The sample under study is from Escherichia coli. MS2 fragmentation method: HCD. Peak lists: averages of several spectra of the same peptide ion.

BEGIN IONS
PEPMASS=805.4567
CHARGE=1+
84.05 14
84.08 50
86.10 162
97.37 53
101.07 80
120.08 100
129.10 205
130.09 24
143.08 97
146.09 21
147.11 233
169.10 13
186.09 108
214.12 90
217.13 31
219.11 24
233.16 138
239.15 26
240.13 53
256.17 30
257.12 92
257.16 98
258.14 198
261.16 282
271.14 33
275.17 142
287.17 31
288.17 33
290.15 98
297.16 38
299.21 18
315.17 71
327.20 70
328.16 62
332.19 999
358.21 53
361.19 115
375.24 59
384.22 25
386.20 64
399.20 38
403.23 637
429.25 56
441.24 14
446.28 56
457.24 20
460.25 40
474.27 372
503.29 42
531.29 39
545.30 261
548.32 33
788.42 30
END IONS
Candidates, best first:
1. LFAAAGQK (near certain)
Share of listed intensity explained: 83% | Cleavages seen: 6 of 7 | From protein: Chaperone protein HtpG (htpG, P0A6Z3) | Residues: 553-560 | Species: Escherichia coli
Fragment ions: 147.11 y1 | 275.17 y2 | 545.30 y6 | 261.16 b2 | 332.19 b3 | 403.23 b4 | 474.27 b5 | 531.29 b6 | 129.10 y1-H2O | 257.16 y2-H2O | 386.20 y4-NH3 | 457.24 y5-NH3 | 233.16 a2 | 375.24 a4 | 446.28 a5 | 503.29 a6 | 788.42 parent-NH3 | 143.08 int(AA) | 186.09 int(GQ) | 214.12 int(AAA) | 219.11 int(FA) | 257.12 int(AGQ) | 271.14 int(AAAG) | 290.15 int(FAA) | 328.16 int(AAGQ) | 361.19 int(FAAA) | 84.05 imm. Q-NH3 | 84.08 imm. K-NH3 | 86.10 imm. L/I | 101.07 imm. Q | 120.08 imm. F